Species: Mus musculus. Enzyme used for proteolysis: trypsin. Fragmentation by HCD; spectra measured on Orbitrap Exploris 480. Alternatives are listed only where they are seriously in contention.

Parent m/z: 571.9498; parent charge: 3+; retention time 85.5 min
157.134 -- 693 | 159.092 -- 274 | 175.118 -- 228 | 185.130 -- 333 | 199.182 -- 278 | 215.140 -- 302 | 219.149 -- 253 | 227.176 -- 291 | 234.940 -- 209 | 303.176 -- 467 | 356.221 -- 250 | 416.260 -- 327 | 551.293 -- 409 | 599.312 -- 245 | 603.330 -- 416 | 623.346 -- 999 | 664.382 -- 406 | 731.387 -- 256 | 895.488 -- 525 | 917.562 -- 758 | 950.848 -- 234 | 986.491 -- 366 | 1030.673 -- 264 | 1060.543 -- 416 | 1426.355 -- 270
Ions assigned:
- 175.118: y1
- 303.176: y3
- 416.260: y4
- 731.387: y6
- 1060.543: y9
- 599.312: y10 2+
- 185.130: b2
- 157.134: a2
- 159.092: imm(W)
Interpretation: ALANM[Oxidation]HESLEWLAGR (99%)
Calculated monoisotopic mass: 1712.8304 Da
Error: -1.7 ppm
Intensity explained: 34%
Taxon: Mus musculus
Residues whose order the peaks leave open: A1-L2, A3-M5, E7-L9, E10-W11, A13-G14